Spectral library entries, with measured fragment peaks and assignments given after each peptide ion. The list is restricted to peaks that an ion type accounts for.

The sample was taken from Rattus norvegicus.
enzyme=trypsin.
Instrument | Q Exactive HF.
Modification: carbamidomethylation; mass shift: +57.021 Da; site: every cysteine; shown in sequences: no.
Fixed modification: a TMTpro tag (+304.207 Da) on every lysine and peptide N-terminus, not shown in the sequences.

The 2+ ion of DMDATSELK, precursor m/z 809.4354
```text
305.214=0.106 (tag ion)
420.242=0.129 (b1)
451.320=0.241 (y1)
551.283=0.029 (b2)
564.404=0.104 (y2)
666.309=0.218 (b3)
693.447=0.052 (y3)
737.346=0.088 (b4)
780.480=0.097 (y4)
820.383=0.020 (b5-H2O)
838.393=0.083 (b5)
881.527=0.070 (y5)
907.411=0.027 (b6-H2O)
925.424=0.025 (b6)
926.427=0.028 (b6 isotope)
952.564=0.063 (y6)
1026.467=0.031 (a7)
1036.458=0.050 (b7-H2O)
1054.468=0.196 (b7)
1067.592=0.035 (y7)
1167.552=0.132 (b8)
1198.633=0.078 (y8)
1617.866=1.000 (precursor)
```
Estimated confidence: 0.99

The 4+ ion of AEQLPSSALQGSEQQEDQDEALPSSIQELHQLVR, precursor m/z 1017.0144
```text
157.097=0.016 (internal-PS-CO)
167.081=0.015 (internal-PS-H2O)
175.119=0.048 (y1)
185.092=0.028 (internal-PS)
240.098=0.026 (internal-EQ-H2O)
242.150=0.018 (internal-QL)
244.093=0.012 (internal-DQ)
245.077=0.011 (internal-ED)
254.113=0.074 (internal-PSS-H2O)
257.124=0.011 (internal-QQ)
258.109=0.018 (internal-EQ)
272.122=0.022 (internal-PSS)
274.187=0.018 (y2)
316.114=0.021 (internal-DEA)
343.161=0.025 (internal-PSSA)
355.124=0.011 (internal-QED-H2O)
373.135=0.017 (internal-QED)
376.252=0.035 (b1)
387.271=0.025 (y3)
402.162=0.012 (internal-QGSE)
456.245=0.019 (internal-PSSAL)
488.162=0.011 (internal-EDQD)
501.193=0.011 (internal-QQED)
505.294=0.055 (b2)
515.330=0.046 (y4)
584.304=0.037 (internal-PSSALQ)
605.358=0.019 (a3)
633.353=0.322 (b3)
652.389=0.082 (y5)
718.442=0.062 (a4)
728.429=0.012 (b4-H2O)
746.437=0.806 (b4)
765.474=0.054 (y6)
843.489=0.022 (b5)
894.516=0.054 (y7)
912.511=0.018 (b6-H2O)
930.522=0.066 (b6)
999.543=0.064 (b7-H2O)
1005.549=0.018 (y8-NH3)
1022.575=0.105 (y8)
1060.597=0.011 (a8)
1070.580=0.113 (b8-H2O)
1088.592=0.141 (b8)
1135.661=0.048 (y9)
1201.676=0.107 (b9)
1222.692=0.057 (y10)
1309.723=0.060 (y11)
1329.734=0.050 (b10)
1386.753=0.075 (b11)
1388.765=0.016 (y12-H2O)
1389.754=0.034 (y12-NH3)
1406.776=1.000 (y12)
1519.860=0.141 (y13)
1590.898=0.077 (y14)
1701.927=0.013 (y15-H2O)
1719.938=0.052 (y15)
1834.967=0.037 (y16)
1963.025=0.030 (y17)
2078.051=0.031 (y18)
2189.082=0.011 (y19-H2O)
2207.096=0.034 (y19)
2318.126=0.031 (y20-NH3)
2335.153=0.022 (y20)
2445.191=0.056 (y21-H2O)
2574.243=0.013 (y22-H2O)
2592.249=0.018 (y22)
2679.295=0.020 (y23)
2718.290=0.036 (y24-H2O)
2736.308=0.094 (y24)
2846.345=0.079 (y25-H2O)
2864.366=0.018 (y25)
2977.445=0.017 (y26)
3319.605=0.014 (y30)
```
Estimated confidence: 0.99